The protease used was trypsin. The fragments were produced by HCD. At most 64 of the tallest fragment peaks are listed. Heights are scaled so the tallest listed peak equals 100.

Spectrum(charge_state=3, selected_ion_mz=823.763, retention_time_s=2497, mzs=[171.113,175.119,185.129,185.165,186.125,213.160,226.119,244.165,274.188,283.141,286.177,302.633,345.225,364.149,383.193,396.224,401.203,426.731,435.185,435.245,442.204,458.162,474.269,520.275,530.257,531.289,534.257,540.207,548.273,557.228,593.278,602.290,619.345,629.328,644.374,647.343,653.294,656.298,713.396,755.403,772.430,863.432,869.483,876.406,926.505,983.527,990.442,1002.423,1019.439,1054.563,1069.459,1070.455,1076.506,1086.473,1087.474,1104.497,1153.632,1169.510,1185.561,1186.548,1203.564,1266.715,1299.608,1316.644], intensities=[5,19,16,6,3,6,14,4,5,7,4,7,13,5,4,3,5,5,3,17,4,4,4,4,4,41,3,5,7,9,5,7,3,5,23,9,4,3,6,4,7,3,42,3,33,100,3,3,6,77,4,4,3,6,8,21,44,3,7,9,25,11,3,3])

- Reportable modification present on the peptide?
  No.

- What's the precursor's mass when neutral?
  Taking the proton mass 1.00728 off the m/z and then multiplying by 3 gives 2468.267 Da.

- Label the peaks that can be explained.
  175.12 is y1+ +R; 274.19 is y2+ +V; 345.23 is y3+ +A; 474.27 is y4+ +E; 531.29 is y5+ +G; 644.37 is y6+ +L; 772.43 is y7+ +Q; 869.48 is y8+ +P; 435.25 is y8++; 926.51 is y9+ +G; 983.53 is y10+ +G; 1054.56 is y11+ +A; 1153.63 is y12+ +V; 1266.72 is y13+ +L; 185.13 is b2+ +AL; 286.18 is b3+ +T; 401.20 is b4+ +D; 548.27 is b5+ +F; 647.34 is b6+ +V; 876.41 is b8+ +DN; 1104.50 is b11+ +GGN; 1203.56 is b12+ +V; 1316.64 is b13+ +L; 755.40 is y7-NH3+; 426.73 is y8-NH3++; 383.19 is b4-H2O+; 530.26 is b5-H2O+; 629.33 is b6-H2O+; 1087.47 is b11-NH3+; 1185.56 is b12-H2O+; 1186.55 is b12-NH3+; 520.28 is a5+; 619.35 is a6+; 1076.51 is a11+; 171.11 is VA internal; 185.17 is VL-CO internal; 213.16 is VL internal; 226.12 is PQ internal; 283.14 is GPQ internal; 364.15 is TDF internal; 396.22 is GPQL internal

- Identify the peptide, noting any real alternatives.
    ALTDFVDNGGNVLVAGGPQLGEAVR (confidence 99%)

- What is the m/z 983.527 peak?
  The ion observed at m/z 983.527 is y10+. It represents the last 10 residues (GGPQLGEAVR), charge 1+.

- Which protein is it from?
  Dolichyl-diphosphooligosaccharide--protein glycosyltransferase 48 kDa subunit (EmuJ_000525600, A0A068Y0H7), residues 92 to 116.

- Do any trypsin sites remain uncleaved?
  Zero.